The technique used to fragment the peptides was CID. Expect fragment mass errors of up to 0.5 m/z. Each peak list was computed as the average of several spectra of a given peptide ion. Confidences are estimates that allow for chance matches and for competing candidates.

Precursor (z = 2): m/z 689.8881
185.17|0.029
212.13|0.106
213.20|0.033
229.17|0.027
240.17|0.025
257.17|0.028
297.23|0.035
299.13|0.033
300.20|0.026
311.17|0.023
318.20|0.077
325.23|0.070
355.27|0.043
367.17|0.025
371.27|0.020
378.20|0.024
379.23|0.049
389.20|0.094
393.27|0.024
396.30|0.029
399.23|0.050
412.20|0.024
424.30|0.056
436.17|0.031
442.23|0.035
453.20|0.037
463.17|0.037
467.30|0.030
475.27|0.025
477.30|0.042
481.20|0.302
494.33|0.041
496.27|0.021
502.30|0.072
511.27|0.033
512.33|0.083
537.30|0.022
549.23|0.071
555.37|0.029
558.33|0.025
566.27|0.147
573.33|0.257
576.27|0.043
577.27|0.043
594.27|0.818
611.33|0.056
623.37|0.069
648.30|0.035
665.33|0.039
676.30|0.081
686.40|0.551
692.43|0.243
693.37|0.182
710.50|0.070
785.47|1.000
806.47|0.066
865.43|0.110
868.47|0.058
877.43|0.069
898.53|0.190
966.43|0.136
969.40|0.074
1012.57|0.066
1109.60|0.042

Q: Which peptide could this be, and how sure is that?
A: Q(pyro)ASPNIVIALAGNK, probability 0.99

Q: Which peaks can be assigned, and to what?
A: y3 (318.20), b4 (367.17), y4-H2O (371.27), y4 (389.20), y8++ (393.27), a5 (453.20), b5-H2O (463.17), b5 (481.20), y5 (502.30), a6 (566.27), y6 (573.33), b6-H2O (576.27), b6-NH3 (577.27), b6 (594.27), a7 (665.33), b7-NH3 (676.30), y7 (686.40), b7 (693.37), y8 (785.47), b8 (806.47), b9 (877.43), y9 (898.53), y10 (1012.57), y11 (1109.60)

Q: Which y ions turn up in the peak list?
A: y3, y4, y5, y6, y7, y8, y9, y10 and y11.

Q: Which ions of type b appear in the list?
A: b4, b5, b6, b7, b8 and b9.

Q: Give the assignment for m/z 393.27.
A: m/z: 393.27 | Ion: y8++ | Description: the last 8 residues (VIALAGNK), charge 2+

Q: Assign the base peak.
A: The signal at m/z 785.47 is annotated y8: the last 8 residues (VIALAGNK), charge 1+.